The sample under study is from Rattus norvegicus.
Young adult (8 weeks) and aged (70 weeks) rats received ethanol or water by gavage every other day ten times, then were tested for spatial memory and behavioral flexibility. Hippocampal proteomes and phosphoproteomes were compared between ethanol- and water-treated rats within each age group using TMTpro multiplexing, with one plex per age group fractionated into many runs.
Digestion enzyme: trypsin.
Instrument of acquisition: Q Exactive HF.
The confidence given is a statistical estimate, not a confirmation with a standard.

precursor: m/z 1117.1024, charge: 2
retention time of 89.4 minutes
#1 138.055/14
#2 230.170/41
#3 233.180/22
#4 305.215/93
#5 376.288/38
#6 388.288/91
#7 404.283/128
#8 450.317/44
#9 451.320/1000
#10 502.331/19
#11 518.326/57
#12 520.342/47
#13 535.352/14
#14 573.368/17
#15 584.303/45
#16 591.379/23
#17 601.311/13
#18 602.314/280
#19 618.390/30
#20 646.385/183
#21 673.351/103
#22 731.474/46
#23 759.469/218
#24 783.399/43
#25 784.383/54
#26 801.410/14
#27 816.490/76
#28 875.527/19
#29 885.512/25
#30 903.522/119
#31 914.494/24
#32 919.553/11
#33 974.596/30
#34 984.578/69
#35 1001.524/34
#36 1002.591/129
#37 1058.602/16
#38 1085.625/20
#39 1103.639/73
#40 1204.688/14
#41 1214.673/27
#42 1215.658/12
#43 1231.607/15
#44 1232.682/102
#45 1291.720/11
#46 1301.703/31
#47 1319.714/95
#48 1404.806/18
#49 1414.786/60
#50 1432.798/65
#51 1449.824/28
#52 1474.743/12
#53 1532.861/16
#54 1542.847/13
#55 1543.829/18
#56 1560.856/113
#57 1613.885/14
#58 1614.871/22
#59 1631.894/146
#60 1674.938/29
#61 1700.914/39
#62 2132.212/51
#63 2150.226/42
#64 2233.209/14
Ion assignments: 451.32 (y1); 602.31 (y2); 673.35 (y3); 801.41 (y4); 914.49 (y5); 1001.52 (y6); 1231.61 (y8); 1474.74 (y11); 404.28 (b1); 518.33 (b2); 646.39 (b3); 759.47 (b4); 816.49 (b5); 903.52 (b6); 1002.59 (b7); 1103.64 (b8); 1232.68 (b9); 1319.71 (b10); 1432.80 (b11); 1560.86 (b12); 1631.89 (b13); 584.30 (y2-H2O); 783.40 (y4-H2O); 784.38 (y4-NH3); 885.51 (b6-H2O); 984.58 (b7-H2O); 1085.63 (b8-H2O); 1214.67 (b9-H2O); 1215.66 (b9-NH3); 1301.70 (b10-H2O); 1414.79 (b11-H2O); 1542.85 (b12-H2O); 1543.83 (b12-NH3); 1613.89 (b13-H2O); 1614.87 (b13-NH3); 376.29 (a1); 618.39 (a3); 731.47 (a4); 875.53 (a6); 974.60 (a7); 1204.69 (a9); 1291.72 (a10); 1404.81 (a11); 1532.86 (a12); 2233.21 (precursor); 305.22 (cleaved tag)
Match: [TMTpro]-VNQIGSVTESLQAC[Trioxidation]K[TMTpro] - uncertain; or [TMTpro]-VNQIGSVTESIQAC[Trioxidation]K[TMTpro] - uncertain
These differ only by I and L, which have the same mass.
Observed mass: 2232.190 Da